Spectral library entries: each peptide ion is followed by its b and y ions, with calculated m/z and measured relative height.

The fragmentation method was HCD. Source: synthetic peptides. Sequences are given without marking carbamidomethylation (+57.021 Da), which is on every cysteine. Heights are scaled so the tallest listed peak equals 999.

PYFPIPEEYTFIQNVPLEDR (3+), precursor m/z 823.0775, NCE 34
	175.119/187 [y_1]
	261.123/299 [b_2]
	290.146/167 [y_2]
	315.166/90 [y_5^2]
	408.192/229 [b_3]
	419.188/56 [y_3]
	505.245/156 [b_4]
	532.273/50 [y_4]
	618.329/316 [b_5]
	629.325/999 [y_5]
	715.381/14 [b_6]
	728.394/192 [y_6]
	842.437/371 [y_7]
	844.424/45 [b_7]
	970.495/341 [y_8]
	973.467/116 [b_8]
	1083.579/193 [y_9]
	1136.530/40 [b_9]
	1230.648/90 [y_10]
	1237.578/60 [b_10]
	1331.695/45 [y_11]
	1384.646/56 [b_11]
	1497.730/13 [b_12]
	1849.897/13 [y_15]

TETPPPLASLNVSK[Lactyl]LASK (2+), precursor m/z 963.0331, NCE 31
	147.113/159 [y_1]
	231.098/189 [b_2]
	234.145/126 [y_2]
	305.182/109 [y_3]
	332.145/121 [b_3]
	418.266/73 [y_4]
	516.308/22 [y_9^2]
	595.343/7 [y_11^2]
	618.382/18 [y_5]
	700.411/155 [y_13^2]
	705.414/87 [y_6]
	736.388/11 [b_7]
	748.938/638 [y_14^2]
	797.464/999 [y_15^2]
	804.483/20 [y_7]
	807.425/46 [b_8]
	847.988/62 [y_16^2]
	918.525/51 [y_8]
	1007.541/12 [b_10]
	1031.609/26 [y_9]
	1118.642/55 [y_10]
	1121.584/41 [b_11]
	1189.679/49 [y_11]
	1302.763/9 [y_12]
	1399.816/164 [y_13]
	1496.868/125 [y_14]
	1593.921/44 [y_15]

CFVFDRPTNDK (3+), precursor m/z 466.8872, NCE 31
	147.113/874 [y_1]
	239.119/18 [y_4^2]
	262.140/153 [y_2]
	287.645/11 [y_5^2]
	308.106/207 [b_2]
	365.696/118 [y_6^2]
	376.183/23 [y_3]
	407.175/83 [b_3]
	423.209/128 [y_7^2]
	496.743/720 [y_8^2]
	546.278/999 [y_9^2]
	554.243/18 [b_4]
	574.283/109 [y_5]
	619.812/220 [y_10^2]
	626.774/4 [b_10^2]
	669.270/17 [b_5]
	730.384/48 [y_6]
	845.411/103 [y_7]
	992.480/121 [y_8]
	1023.472/10 [b_8]

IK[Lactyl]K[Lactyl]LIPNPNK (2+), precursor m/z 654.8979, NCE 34
	147.113/56 [y_1]
	261.156/10 [y_2]
	314.207/356 [b_2]
	514.324/497 [b_3]
	569.304/437 [y_5]
	627.408/113 [b_4]
	682.388/714 [y_6]
	740.492/25 [b_5]
	795.472/652 [y_7]
	995.588/999 [y_8]

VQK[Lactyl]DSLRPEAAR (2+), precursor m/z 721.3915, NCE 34
	175.119/627 [y_1]
	228.134/205 [b_2]
	246.156/52 [y_2]
	317.193/339 [y_3]
	406.741/26 [y_7^2]
	428.250/374 [b_3]
	450.251/999 [b_7^2]
	450.257/999 [y_8^2]
	507.770/70 [y_9^2]
	543.289/523 [y_5]
	607.828/69 [y_10^2]
	671.857/109 [y_11^2]
	743.393/27 [b_6]
	899.495/233 [b_7]
	899.506/233 [y_8]
	996.547/30 [b_8]
	1125.590/246 [b_9]
	1196.627/65 [b_10]
	1214.649/59 [y_10]
	1267.664/231 [b_11]

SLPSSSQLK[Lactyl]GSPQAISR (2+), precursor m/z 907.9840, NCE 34
	175.119/242 [y_1]
	201.123/44 [b_2]
	262.151/213 [y_2]
	298.176/27 [b_3]
	375.235/77 [y_3]
	385.208/23 [b_4]
	446.272/79 [y_4]
	671.383/466 [y_6]
	758.416/185 [y_7]
	800.415/121 [b_8]
	807.926/227 [y_15^2]
	815.437/999 [y_8]
	1015.553/781 [y_9]
	1128.637/460 [y_10]
	1256.696/179 [y_11]
	1343.728/253 [y_12]
	1430.760/168 [y_13]
	1517.792/126 [y_14]
	1614.845/140 [y_15]

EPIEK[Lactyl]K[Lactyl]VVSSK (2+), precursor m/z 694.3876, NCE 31
	147.113/758 [y_1]
	227.103/163 [b_2]
	234.145/836 [y_2]
	260.160/95 [y_5^2]
	321.177/999 [y_3]
	335.176/18 [b_5^2]
	420.245/607 [y_4]
	460.277/98 [y_7^2]
	469.229/106 [b_4]
	484.769/18 [b_7^2]
	519.314/470 [y_5]
	524.798/17 [y_8^2]
	621.335/64 [b_10^2]
	629.866/203 [y_10^2]
	719.430/646 [y_6]
	919.546/382 [y_7]
	1048.589/401 [y_8]
	1067.598/6 [b_8]
	1161.672/214 [y_9]

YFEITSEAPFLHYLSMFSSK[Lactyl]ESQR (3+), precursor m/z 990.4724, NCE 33
	175.119/364 [y_1]
	311.139/999 [b_2]
	390.210/184 [y_3]
	440.182/638 [b_3]
	519.252/202 [y_4]
	806.400/195 [y_6]
	836.393/315 [y_13^2]
	893.432/536 [y_7]
	1014.996/448 [y_16^2]
	1040.501/464 [y_8]
	1050.515/330 [y_17^2]
	1158.552/328 [y_19^2]
	1171.541/213 [y_9]
	1209.076/540 [y_20^2]
	1258.573/707 [y_10]
	1265.618/152 [y_21^2]
	1371.657/733 [y_11]
	1534.721/669 [y_12]
	1671.780/611 [y_13]